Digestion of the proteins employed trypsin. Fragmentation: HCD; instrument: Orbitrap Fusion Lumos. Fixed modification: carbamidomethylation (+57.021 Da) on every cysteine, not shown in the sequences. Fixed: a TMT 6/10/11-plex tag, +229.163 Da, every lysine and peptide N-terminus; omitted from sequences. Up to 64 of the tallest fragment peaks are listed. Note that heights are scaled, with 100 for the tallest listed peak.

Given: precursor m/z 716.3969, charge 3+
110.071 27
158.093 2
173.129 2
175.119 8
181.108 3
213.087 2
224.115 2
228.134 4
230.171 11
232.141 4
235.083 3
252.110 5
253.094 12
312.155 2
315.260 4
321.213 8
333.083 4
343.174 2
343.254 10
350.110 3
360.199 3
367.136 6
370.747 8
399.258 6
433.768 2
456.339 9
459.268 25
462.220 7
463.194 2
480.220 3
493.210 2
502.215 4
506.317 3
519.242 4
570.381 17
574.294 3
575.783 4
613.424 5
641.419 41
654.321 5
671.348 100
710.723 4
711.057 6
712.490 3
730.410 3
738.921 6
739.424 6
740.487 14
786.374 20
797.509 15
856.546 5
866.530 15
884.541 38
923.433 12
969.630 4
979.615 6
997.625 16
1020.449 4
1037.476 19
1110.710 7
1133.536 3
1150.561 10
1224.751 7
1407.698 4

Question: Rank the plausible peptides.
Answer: LINAVGSIINHDPDVQGR [99%]

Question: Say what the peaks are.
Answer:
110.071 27 immonium H
158.093 2 y1-NH3
173.129 2 none
175.119 8 y1
181.108 3 none
213.087 2 internal DP
224.115 2 internal NH-CO
228.134 4 internal IN
230.171 11 tag ion
232.141 4 y2
235.083 3 none
252.110 5 internal NH
253.094 12 internal HD
312.155 2 internal PDV
315.260 4 a1
321.213 8 none
333.083 4 none
343.174 2 y3-NH3
343.254 10 b1
350.110 3 none
360.199 3 y3
367.136 6 internal NHD
370.747 8 none
399.258 6 none
433.768 2 none
456.339 9 b2
459.268 25 y4
462.220 7 y8^2
463.194 2 none
480.220 3 internal INHD
493.210 2 none
502.215 4 none
506.317 3 none
519.242 4 y9^2
570.381 17 b3
574.294 3 y5
575.783 4 y10^2
613.424 5 a4
641.419 41 b4
654.321 5 y6-NH3
671.348 100 y6
710.723 4 precursor-NH3^3
711.057 6 precursor-NH3^3 13C
712.490 3 a5
730.410 3 b12-NH3^2
738.921 6 b12^2
739.424 6 b12^2 13C
740.487 14 b5
786.374 20 y7
797.509 15 b6
856.546 5 a7
866.530 15 b7-H2O
884.541 38 b7
923.433 12 y8
969.630 4 a8
979.615 6 b8-H2O
997.625 16 b8
1020.449 4 y9-NH3
1037.476 19 y9
1110.710 7 b9
1133.536 3 y10-NH3
1150.561 10 y10
1224.751 7 b10
1407.698 4 y13

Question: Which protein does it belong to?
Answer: Alpha-1,4 glucan phosphorylase (Synpcc7942_0244, Q31RP3), residues 628 to 645; the same sequence is also encoded elsewhere (other genes: 1).

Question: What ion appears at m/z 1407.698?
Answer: The identity of the m/z 1407.698 peak is y13: the last 13 residues (GSIINHDPDVQGR), charge 1+.

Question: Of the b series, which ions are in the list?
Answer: b1, b2, b3, b4, b5, b6, b7, b8, b9, b10 and b12.